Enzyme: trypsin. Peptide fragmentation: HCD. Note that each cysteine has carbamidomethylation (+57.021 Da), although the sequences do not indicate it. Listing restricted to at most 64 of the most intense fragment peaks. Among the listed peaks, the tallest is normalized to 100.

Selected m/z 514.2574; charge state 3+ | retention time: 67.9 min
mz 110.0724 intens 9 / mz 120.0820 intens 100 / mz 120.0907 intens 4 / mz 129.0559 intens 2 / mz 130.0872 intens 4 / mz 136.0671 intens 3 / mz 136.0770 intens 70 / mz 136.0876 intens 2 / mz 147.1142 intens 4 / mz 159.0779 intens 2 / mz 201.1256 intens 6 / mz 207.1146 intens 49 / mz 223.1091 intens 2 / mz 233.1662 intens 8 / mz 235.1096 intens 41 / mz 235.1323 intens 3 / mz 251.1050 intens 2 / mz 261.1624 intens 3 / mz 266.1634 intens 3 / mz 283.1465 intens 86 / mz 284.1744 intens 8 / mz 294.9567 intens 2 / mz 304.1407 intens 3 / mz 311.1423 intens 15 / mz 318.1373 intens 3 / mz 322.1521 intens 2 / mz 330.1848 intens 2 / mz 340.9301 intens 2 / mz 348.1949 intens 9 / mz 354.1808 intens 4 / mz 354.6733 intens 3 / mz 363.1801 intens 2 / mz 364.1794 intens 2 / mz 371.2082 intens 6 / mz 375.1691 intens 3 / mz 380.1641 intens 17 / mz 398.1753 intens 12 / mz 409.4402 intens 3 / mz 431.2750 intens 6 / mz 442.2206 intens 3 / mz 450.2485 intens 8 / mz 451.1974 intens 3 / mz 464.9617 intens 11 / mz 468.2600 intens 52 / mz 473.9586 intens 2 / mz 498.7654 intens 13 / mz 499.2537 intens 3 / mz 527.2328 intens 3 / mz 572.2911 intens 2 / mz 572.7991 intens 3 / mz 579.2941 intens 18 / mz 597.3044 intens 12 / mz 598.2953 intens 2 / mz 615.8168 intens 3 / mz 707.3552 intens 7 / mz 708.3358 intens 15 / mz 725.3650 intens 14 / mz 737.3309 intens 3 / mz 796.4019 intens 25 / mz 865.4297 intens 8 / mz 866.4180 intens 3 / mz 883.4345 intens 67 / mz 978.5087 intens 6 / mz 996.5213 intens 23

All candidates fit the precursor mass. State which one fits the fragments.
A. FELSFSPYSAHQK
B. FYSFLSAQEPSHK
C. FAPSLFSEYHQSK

(B)
Match counts for b and y ions: 1 for A, 14 for B and 2 for C.

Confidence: 0.99
Matched peaks: [(110.07, "immonium H"), (120.08, "immonium F"), (130.09, "y1-NH3"), (136.08, "immonium Y"), (147.11, "y1"), (159.08, "int(SA)"), (201.13, "int(LS)"), (207.11, "int(SF-CO)"), (223.11, "int(YS-CO)"), (233.17, "int(FL-CO)"), (235.11, "int(SF)"), (251.11, "int(YS)"), (261.16, "int(FL)"), (266.16, "y2-H2O"), (283.15, "a2"), (284.17, "y2"), (304.14, "int(PSH-H2O)"), (311.14, "b2"), (322.15, "int(PSH)"), (330.18, "int(SFL-H2O)"), (348.19, "int(SFL)"), (354.18, "y3-NH3"), (354.67, "y6-NH3²⁺"), (371.21, "y3"), (380.16, "b3-H2O"), (398.18, "b3"), (442.22, "y8²⁺"), (450.25, "y4-H2O"), (451.20, "int(EPSH)"), (468.26, "y4"), (498.77, "y9²⁺"), (527.23, "b4-H2O"), (579.29, "y5-H2O"), (597.30, "y5"), (615.82, "y11²⁺"), (707.36, "y6-H2O"), (708.34, "y6-NH3"), (725.37, "y6"), (796.40, "y7"), (865.43, "y8-H2O"), (883.43, "y8"), (978.51, "y9-H2O"), (996.52, "y9")]